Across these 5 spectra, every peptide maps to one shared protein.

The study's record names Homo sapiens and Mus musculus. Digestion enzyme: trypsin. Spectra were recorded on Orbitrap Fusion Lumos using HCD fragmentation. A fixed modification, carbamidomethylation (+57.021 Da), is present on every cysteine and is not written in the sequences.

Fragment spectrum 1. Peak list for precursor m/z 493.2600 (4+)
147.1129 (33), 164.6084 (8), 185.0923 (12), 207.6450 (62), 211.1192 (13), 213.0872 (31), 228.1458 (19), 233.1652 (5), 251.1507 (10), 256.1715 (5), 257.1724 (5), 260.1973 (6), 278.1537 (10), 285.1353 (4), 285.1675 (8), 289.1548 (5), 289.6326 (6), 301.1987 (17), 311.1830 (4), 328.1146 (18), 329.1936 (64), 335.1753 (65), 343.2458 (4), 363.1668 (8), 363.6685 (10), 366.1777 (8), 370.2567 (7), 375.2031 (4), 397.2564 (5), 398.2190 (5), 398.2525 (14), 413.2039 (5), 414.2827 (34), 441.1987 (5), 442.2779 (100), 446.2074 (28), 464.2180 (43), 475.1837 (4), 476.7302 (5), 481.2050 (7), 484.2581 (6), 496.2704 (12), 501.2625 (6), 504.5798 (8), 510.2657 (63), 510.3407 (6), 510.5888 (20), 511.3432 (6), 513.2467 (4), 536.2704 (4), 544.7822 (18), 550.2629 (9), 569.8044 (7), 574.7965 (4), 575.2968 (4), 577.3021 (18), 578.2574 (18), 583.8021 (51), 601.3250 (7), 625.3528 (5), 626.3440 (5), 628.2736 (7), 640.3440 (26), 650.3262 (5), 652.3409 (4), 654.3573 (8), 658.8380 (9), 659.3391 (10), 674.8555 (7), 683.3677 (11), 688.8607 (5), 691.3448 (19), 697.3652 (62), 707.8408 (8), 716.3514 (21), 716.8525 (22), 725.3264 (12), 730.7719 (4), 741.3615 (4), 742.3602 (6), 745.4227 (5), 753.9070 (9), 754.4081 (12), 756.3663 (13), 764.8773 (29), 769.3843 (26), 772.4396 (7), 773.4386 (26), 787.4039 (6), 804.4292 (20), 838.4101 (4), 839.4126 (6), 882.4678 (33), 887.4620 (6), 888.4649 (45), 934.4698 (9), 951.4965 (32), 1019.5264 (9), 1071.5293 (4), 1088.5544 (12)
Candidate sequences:
  ARTLPDDLHFLNLEGMK, probability 99%
Peak annotations:
  442.2779 b4
  335.1753 y3
  329.1936 b3
  510.2657 b9++
  697.3652 b12++
  583.8021 b10++
  464.2180 y4
  414.2827 a4
  147.1129 y1
  882.4678 b8
  951.4965 y8
  213.0872 internal PD
  764.8773 y13++
  446.2074 y4-H2O
  769.3843 b7
  640.3440 b11++
  716.8525 y12++ isotope
  716.3514 y12++
  804.4292 y7
  691.3448 y6
  228.1458 b2
  577.3021 y5
  328.1146 internal PDD
  544.7822 y9++
  578.2574 internal PDDLH
  301.1987 a3
  756.3663 y13-NH3++
  211.1192 b2-NH3
  185.0923 internal PD-CO
  725.3264 internal PDDLHF
  1088.5544 y9
  754.4081 b13++ isotope
  659.3391 y11++ isotope
  251.1507 internal LH
  278.1537 y2
  934.4698 y8-NH3
  753.9070 b13++
  1019.5264 b9
  658.8380 y11++
  707.8408 y12-NH3++
  654.3573 b6
  366.1777 internal DLH
  481.2050 internal DDLH
  601.3250 y10++
  501.2625 b9-H2O++
  787.4039 y7-NH3
  441.1987 internal LPDD
  650.3262 y11-NH3++
  398.2190 internal LHF
  289.1548 y5++
  575.2968 b10-H2O++ isotope
  513.2467 internal DLHF
  536.2704 y9-NH3++
  1071.5293 y9-NH3
  375.2031 internal FLN
  311.1830 b3-H2O
  285.1353 internal HF
  574.7965 b10-H2O++

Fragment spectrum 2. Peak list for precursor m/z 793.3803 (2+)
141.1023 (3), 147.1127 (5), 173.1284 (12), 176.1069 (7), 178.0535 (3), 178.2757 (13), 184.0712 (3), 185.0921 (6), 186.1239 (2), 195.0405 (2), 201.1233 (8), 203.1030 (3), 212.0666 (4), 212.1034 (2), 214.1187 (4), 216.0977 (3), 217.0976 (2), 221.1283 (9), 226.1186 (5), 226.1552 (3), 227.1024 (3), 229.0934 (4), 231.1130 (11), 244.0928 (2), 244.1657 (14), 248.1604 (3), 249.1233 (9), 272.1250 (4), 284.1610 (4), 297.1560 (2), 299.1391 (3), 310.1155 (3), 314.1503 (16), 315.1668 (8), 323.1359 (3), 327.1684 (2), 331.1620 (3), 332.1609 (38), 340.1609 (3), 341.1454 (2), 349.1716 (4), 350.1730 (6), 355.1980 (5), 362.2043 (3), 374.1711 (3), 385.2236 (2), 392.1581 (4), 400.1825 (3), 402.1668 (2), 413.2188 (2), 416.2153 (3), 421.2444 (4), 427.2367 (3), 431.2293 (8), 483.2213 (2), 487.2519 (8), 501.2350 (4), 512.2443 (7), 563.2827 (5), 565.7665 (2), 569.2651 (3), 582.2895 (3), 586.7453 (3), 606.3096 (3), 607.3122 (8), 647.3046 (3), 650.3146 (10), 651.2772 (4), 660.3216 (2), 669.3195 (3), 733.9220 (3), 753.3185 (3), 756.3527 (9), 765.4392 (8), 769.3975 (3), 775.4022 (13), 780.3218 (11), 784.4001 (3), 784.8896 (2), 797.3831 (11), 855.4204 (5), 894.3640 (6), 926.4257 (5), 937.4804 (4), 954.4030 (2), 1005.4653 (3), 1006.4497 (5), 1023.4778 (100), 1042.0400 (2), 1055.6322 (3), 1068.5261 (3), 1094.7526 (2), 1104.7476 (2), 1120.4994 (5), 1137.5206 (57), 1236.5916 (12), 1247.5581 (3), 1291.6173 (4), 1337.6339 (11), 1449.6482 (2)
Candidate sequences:
  FTTVNPEFYNEPK, probability 99%
Peak annotations:
  1023.4778 y8
  1137.5206 y9
  332.1609 b3-H2O
  244.1657 y2
  173.1284 internal TV-CO
  1236.5916 y10
  1337.6339 y11
  231.1130 b2-H2O
  780.3218 internal PEFYNE
  797.3831 y6
  650.3146 y5
  249.1233 b2
  221.1283 a2
  201.1233 internal TV
  487.2519 y4
  431.2293 b4-H2O
  315.1668 internal TVN
  512.2443 y8++
  350.1730 b3
  185.0921 internal TT-H2O
  926.4257 y7
  1006.4497 y8-NH3
  1120.4994 y9-NH3
  147.1127 y1
  355.1980 y3-H2O
  563.2827 b5
  651.2772 internal PEFYN
  214.1187 internal VN
  226.1552 y2-H2O
  323.1359 internal NPE-H2O
  216.0977 internal NE-CO
  374.1711 internal PEF
  569.2651 y9++
  669.3195 y11++
  227.1024 internal PE
  1005.4653 y8-H2O
  203.1030 internal TT
  416.2153 internal TTVN
  244.0928 internal NE
  186.1239 internal VN-CO
  212.1034 internal NP
  297.1560 internal TVN-H2O
  341.1454 internal NPE
  660.3216 y11-H2O++

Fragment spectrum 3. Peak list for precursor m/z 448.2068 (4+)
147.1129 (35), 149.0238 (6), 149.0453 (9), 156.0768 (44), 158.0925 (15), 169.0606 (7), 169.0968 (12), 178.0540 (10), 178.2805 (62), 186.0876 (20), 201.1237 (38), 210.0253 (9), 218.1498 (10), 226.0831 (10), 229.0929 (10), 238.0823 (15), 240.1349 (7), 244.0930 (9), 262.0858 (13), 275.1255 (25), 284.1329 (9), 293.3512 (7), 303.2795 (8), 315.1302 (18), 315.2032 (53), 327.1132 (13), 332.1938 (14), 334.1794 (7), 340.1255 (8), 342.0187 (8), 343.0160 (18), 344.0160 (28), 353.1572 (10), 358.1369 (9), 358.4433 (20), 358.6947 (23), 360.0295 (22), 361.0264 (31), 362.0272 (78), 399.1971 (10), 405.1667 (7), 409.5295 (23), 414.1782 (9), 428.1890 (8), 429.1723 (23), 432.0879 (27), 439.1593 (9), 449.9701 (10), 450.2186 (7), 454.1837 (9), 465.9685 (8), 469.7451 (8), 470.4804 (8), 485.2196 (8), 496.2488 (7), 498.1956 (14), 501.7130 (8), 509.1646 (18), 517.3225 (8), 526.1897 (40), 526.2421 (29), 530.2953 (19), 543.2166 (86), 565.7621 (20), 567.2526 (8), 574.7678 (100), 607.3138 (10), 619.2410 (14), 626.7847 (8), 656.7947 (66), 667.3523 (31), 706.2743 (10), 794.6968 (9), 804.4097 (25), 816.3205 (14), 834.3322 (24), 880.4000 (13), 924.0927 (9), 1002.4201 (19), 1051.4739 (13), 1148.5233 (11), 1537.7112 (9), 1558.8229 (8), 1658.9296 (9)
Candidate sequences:
  NAENNVPSCHHSQPAK, probability 99%
Peak annotations:
  574.7678 y10++
  543.2166 b5
  315.2032 y3
  526.1897 b5-NH3
  201.1237 y2-NH3
  147.1129 y1
  667.3523 y6
  526.2421 y9++
  804.4097 y7
  429.1723 b4
  565.7621 y10-H2O++
  186.0876 b2
  530.2953 y5
  315.1302 b3
  158.0925 a2
  619.2410 internal PSCHH
  1051.4739 y9
  1148.5233 y10
  706.2743 internal PSCHHS
  218.1498 y2
  353.1572 internal HSQ
  358.1369 internal ENN
  340.1255 internal ENN-H2O
  169.0606 b2-NH3
  334.1794 y6++

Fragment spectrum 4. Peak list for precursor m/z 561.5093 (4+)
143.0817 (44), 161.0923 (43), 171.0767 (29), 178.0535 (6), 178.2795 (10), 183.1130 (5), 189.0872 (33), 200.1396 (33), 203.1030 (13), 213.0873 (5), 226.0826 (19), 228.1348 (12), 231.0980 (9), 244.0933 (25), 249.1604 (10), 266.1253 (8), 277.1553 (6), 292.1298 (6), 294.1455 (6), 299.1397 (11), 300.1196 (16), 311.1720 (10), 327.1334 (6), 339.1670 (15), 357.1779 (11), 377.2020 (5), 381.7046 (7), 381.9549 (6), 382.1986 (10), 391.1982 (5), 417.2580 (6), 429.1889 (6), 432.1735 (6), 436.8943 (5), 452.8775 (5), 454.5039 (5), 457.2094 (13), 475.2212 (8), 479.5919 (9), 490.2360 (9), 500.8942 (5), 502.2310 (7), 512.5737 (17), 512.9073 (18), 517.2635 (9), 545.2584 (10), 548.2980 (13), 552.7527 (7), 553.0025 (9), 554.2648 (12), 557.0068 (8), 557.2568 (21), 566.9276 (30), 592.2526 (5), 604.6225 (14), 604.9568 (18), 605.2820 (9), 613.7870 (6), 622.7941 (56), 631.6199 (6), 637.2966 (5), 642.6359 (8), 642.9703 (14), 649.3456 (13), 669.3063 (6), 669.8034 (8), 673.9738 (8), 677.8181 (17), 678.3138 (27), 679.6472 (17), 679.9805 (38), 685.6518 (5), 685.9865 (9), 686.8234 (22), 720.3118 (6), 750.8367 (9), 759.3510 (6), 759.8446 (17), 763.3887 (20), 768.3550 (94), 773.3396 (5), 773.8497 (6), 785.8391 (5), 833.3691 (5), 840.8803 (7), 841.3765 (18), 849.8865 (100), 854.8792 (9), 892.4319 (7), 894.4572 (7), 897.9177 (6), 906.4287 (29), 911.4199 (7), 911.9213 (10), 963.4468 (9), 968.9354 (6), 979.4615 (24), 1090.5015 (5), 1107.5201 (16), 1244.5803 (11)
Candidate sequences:
  STENLYYQHQSENTMRNK, probability 99%
Peak annotations:
  849.8865 y13++
  768.3550 y12++
  622.7941 y10++
  161.0923 a2
  200.1396 internal NL-CO
  189.0872 b2
  566.9276 y13+++
  906.4287 y14++
  171.0767 b2-H2O
  678.3138 y11-NH3++
  244.0933 internal EN
  979.4615 y8
  686.8234 y11++
  557.2568 precursor-NH3++++
  763.3887 y6
  226.0826 internal EN-H2O
  604.9568 y14+++ isotope
  512.9073 y12+++ isotope
  841.3765 y13-NH3++
  677.8181 y11-H2O++
  759.8446 y12-NH3++
  512.5737 y12+++
  300.1196 b3-H2O
  1107.5201 y9
  339.1670 internal ENL-H2O
  642.9703 y15+++ isotope
  604.6225 y14+++
  548.2980 y4
  203.1030 internal TE-CO
  649.3456 y5
  554.2648 y9++
  228.1348 internal NL
  299.1397 internal YY-CO
  1244.5803 y10
  357.1779 internal ENL
  545.2584 b5
  249.1604 internal LY-CO
  382.1986 y6++
  963.4468 y15++
  685.9865 y16+++ isotope
  231.0980 internal TE
  517.2635 a5
  490.2360 y8++
  557.0068 precursor-H2O++++
  642.6359 y15+++
  266.1253 internal QH
  892.4319 y7
  840.8803 y13-H2O++
  613.7870 y10-H2O++
  759.3510 y12-H2O++
  417.2580 y3
  327.1334 internal YY
  292.1298 internal YQ
  429.1889 internal YQH
  277.1553 internal LY
  897.9177 y14-NH3++
  432.1735 b4
  685.6518 y16+++
  391.1982 internal NLY
  592.2526 internal YYQH
  1090.5015 y9-NH3
  213.0873 internal TE-H2O

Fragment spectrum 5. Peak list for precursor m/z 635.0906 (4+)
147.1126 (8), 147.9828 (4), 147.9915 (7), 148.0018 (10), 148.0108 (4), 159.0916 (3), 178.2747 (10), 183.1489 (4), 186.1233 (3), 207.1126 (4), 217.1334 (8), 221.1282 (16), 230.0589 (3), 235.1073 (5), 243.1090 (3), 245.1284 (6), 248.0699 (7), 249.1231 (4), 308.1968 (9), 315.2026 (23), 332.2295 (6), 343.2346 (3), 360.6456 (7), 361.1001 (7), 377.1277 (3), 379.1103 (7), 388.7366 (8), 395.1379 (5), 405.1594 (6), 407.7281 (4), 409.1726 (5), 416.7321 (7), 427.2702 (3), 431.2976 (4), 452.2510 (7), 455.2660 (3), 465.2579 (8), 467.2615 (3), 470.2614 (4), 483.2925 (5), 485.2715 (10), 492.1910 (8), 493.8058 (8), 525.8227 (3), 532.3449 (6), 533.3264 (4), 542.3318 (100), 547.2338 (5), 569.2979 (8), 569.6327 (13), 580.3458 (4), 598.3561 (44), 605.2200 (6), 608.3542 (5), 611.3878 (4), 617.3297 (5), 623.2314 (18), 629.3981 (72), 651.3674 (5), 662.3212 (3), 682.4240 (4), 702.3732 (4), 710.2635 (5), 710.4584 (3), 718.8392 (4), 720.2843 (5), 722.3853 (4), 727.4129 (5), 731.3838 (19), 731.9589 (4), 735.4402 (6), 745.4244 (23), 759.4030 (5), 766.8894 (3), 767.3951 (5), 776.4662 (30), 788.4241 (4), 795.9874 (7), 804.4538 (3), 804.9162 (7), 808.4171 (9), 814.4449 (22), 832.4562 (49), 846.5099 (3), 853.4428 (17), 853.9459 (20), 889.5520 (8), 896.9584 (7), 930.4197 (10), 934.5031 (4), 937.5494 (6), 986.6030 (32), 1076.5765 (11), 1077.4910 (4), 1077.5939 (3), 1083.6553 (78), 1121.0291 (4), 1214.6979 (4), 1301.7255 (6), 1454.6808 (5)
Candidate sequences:
  KTGPTIFSPFCSMPPLFPTVGKK, probability 99%
Peak annotations:
  542.3318 y10++
  1083.6553 y10
  629.3981 y6
  832.4562 b8
  598.3561 b6
  986.6030 y9
  776.4662 y7
  745.4244 b7
  315.2026 y6++
  814.4449 b8-H2O
  853.9459 y15++ isotope
  731.3838 y13++
  623.2314 internal PFCSM
  853.4428 y15++
  569.6327 y15+++ isotope
  1076.5765 b10
  485.2715 b5
  308.1968 internal PPL
  493.8058 y9++
  569.2979 y15+++
  147.1126 y1
  388.7366 y7++
  492.1910 internal SPFC
  465.2579 b9++
  217.1334 internal PF-CO
  889.5520 y8
  361.1001 internal CSM-H2O
  896.9584 y16++
  804.9162 y14++
  248.0699 internal CS
  379.1103 internal CSM
  416.7321 b8++
  405.1594 internal PFC
  1301.7255 y12
  332.2295 y3
  532.3449 y5
  245.1284 internal PF
  720.2843 internal PFCSMP
  727.4129 b7-H2O
  483.2925 internal PTVGK
  395.1379 internal FCS
  651.3674 y12++
  235.1073 internal FS
  1454.6808 b13
  431.2976 y4
  580.3458 b6-H2O
  1214.6979 y11
  611.3878 y6-H2O
  207.1126 internal FS-CO
  533.3264 y10-H2O++
  718.8392 b13-H2O++
  407.7281 b8-H2O++
  467.2615 b5-H2O
  662.3212 b12++
  186.1233 internal GK
  455.2660 internal PPLF
  230.0589 internal CS-H2O
  377.1277 internal FCS-H2O

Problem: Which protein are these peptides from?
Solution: 5'-3' DNA helicase ZGRF1 (ZGRF1, Q86YA3, Homo sapiens).